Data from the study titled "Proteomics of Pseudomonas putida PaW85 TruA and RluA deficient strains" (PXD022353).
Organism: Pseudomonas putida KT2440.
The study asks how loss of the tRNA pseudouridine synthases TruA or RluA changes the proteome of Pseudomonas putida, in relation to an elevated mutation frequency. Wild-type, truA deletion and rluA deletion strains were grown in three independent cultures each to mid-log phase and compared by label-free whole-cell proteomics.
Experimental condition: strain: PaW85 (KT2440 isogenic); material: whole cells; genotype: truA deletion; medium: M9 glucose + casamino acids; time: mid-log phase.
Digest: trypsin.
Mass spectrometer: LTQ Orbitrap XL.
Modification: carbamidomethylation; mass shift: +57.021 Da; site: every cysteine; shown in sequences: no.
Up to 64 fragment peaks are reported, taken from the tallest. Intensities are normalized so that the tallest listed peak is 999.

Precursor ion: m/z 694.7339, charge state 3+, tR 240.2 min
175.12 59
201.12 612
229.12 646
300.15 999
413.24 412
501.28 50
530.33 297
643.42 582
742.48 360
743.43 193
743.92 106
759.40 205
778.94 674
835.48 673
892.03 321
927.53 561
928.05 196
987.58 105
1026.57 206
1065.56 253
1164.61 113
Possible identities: {"DLALIAGRDVASSAVLELIR": "99%"}
Elemental formula: C91H160N26O29 | Share of listed intensity explained: 85% | Backbone bonds with an ion: 10 of 19 | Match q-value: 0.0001 | Protein: Phenylalanine--tRNA ligase beta subunit (pheT, Q88K22) | Residues: 707-726 | Observed mass: 2081.180 Da | Order not fixed by the main ion series: D1-L2, G7-A11, S12-A14, E17-I19
Peak labels: {"y1 +R": 175.12, "y4 +ELI": 530.33, "y5 +L": 643.42, "y6 +V": 742.48, "y9 +SSA": 987.58, "y14++": 743.43, "y15++ +A": 778.94, "y16++ +I": 835.48, "y17++ +L": 892.03, "y18++ +A": 927.53, "b2 +DL": 229.12, "b3 +A": 300.15, "b4 +L": 413.24, "a2": 201.12}